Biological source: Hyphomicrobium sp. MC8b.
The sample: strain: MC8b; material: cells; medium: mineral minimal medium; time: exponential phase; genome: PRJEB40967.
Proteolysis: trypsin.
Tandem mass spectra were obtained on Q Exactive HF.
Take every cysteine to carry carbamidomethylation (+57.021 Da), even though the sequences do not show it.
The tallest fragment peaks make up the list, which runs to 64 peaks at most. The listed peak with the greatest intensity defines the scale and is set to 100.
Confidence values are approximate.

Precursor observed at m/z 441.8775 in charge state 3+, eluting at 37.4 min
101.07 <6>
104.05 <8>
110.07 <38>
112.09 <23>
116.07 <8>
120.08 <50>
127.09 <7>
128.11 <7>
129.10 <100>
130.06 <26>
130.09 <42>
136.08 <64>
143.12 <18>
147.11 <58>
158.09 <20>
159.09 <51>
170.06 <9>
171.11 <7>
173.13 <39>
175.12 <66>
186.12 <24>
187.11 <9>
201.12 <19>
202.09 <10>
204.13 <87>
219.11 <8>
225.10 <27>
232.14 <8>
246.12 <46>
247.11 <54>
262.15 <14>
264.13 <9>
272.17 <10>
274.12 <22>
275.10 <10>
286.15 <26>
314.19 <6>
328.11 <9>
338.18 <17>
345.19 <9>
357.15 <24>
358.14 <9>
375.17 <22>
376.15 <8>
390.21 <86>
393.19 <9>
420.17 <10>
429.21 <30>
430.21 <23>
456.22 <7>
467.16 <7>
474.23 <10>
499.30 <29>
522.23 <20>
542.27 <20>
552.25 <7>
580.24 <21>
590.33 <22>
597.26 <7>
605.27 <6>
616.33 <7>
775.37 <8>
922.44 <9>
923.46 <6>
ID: ISHFGLM[Oxidation]EMSR, 99%
Formula: C56H90N16O17S2
Mass error: -0.3 ppm
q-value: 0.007
Precursor neutral mass: 1322.611 Da
Ion assignments:
ion	m/z
Imm-M	104.05
Imm-H	110.07
Imm-R-NH3	112.09
Imm-F	120.08
y1-NH3	158.09
a2	173.13
y1	175.12
b2	201.12
y2	262.15
b3	338.18
y3	393.19
y4	522.23
b5	542.27
y10-NH3++	597.26
y5-CH4SO	605.27
y8-CH4SO	922.44